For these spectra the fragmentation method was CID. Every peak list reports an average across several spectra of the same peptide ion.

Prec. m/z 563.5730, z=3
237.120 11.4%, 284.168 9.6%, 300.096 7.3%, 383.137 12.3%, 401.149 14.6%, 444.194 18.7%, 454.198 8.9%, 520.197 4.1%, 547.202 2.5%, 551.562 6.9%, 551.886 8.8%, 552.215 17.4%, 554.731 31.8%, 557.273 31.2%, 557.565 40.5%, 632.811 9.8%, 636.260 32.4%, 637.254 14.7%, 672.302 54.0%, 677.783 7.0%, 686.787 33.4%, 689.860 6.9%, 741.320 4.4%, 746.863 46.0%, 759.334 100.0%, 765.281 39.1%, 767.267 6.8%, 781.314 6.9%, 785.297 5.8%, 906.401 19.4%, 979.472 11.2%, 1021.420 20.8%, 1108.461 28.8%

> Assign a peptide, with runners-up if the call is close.
QGMTYSDFSDLC(+57.02)HK, probability 0.99

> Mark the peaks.
- y6, 759.334
- y5, 672.302
- precursor-H2O 3+, 557.565
- b7-H2O, 765.281
- y11 2+, 686.787
- y10 2+, 636.260
- y9 2+, 554.731
- y4, 557.273
- y9, 1108.461
- y8, 1021.420
- y7, 906.401
- y3, 444.194
- b4-NH3, 401.149
- y2, 284.168
- b3-NH3, 300.096
- y11-H2O 2+, 677.783
- y6-H2O, 741.320

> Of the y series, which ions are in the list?
y2, y3, y4, y5, y6, y7, y8, y9, y10 and y11.

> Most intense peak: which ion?
Identity of m/z 759.334: y6 - the last 6 residues (SDLCHK), charge 1+.

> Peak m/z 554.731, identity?
At m/z 554.731 the ion is y9 2+, which denotes the last 9 residues (SDFSDLCHK), charge 2+.